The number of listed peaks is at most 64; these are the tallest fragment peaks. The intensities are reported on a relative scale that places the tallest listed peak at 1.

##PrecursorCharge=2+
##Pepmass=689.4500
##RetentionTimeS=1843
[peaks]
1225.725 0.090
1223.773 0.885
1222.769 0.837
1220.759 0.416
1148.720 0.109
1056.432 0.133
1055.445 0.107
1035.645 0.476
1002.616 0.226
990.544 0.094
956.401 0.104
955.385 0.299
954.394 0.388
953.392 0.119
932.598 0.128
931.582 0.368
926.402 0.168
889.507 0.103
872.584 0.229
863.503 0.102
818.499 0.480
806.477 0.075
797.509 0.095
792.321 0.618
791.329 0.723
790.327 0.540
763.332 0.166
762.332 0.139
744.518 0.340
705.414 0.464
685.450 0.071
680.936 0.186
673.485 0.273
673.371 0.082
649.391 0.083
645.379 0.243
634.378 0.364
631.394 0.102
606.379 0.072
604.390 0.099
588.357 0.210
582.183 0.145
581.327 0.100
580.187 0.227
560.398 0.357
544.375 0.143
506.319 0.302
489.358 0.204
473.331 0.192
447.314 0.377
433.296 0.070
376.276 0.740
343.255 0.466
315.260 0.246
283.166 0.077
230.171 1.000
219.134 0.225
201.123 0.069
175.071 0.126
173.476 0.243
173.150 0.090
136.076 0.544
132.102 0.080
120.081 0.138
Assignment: (tmt)-LYQALLAK(tmt), secure
Chemical formula: C60[13C]8H114N12[15N]2O15; Share of listed intensity explained: 44%; Cleavages seen: 7 of 7; Protein match: Uncharacterized protein (CHLRE_12g534050v5, A0A2K3D506); Residues: 486-493; Residues the ladder does not order: none
Fragment annotation:
376.276	y1
447.314	y2
560.398	y3
673.485	y4
744.518	y5
872.584	y6
1035.645	y7
343.255	b1
506.319	b2
634.378	b3
705.414	b4
818.499	b5
931.582	b6
1002.616	b7
315.260	a1
606.379	a3
680.936	p-NH3++
136.076	imm(Y)
230.171	intact tag

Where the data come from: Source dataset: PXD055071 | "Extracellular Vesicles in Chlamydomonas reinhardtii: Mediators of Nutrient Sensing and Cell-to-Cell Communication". The sample is from Chlamydomonas reinhardtii. Recorded for this sample: material: extracellular vesicles from culture medium. Proteolytic enzyme: trypsin. Run on Orbitrap Fusion, fragmented with HCD.